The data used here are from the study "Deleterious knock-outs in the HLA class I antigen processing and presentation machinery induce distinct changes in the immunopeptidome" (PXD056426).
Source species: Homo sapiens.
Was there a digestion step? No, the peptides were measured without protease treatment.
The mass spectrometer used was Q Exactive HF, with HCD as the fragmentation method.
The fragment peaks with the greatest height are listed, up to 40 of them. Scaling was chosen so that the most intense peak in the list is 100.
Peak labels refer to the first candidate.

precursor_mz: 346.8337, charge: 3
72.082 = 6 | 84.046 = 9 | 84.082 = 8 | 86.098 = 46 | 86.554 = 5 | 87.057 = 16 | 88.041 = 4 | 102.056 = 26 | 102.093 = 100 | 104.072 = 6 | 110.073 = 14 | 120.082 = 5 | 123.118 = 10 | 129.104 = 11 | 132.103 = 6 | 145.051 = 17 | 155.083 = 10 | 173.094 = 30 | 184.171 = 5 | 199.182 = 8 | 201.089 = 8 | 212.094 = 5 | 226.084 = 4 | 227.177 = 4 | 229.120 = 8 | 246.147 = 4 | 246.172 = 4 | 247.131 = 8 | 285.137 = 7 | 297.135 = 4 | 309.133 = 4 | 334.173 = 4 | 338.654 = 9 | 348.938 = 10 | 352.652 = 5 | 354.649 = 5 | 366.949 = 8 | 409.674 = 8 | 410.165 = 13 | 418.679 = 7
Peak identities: 132.103 y1, 246.147 y2, 334.173 y5 2+, 201.089 b2, 229.120 y2-NH3, 173.094 a2, 309.133 int NGH, 84.046 imm(E-H2O), 86.098 imm(L/I), 87.057 imm(N), 102.056 imm(E), 110.073 imm(H), 120.082 imm(F)
Likeliest peptide: AENGHFHNL, probability 0.99
Molecular formula: C45H63N15O14
Monoisotopic mass: 1037.4679 Da
Matched intensity: 39%
Bonds covered: 4 of 8
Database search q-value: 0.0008
Neutral mass: 1037.479 Da
Order not fixed by the main ion series: A1-E2, N3-G4, H5-H7